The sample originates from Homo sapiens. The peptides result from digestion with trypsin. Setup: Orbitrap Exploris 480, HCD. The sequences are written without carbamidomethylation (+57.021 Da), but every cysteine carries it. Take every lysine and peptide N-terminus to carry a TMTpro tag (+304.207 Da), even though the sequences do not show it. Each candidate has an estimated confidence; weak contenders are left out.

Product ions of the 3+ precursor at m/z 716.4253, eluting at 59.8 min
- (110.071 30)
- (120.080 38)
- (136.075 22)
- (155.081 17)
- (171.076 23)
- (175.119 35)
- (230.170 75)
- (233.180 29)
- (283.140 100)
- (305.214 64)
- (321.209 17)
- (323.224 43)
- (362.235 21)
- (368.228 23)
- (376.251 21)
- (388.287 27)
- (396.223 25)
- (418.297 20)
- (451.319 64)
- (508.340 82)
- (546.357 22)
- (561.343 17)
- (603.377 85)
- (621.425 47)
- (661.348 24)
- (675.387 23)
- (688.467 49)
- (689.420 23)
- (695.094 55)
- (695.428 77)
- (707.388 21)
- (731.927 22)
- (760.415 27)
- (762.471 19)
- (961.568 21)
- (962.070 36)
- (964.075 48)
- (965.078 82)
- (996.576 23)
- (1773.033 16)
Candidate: none found
Neutral mass: 2146.254 Da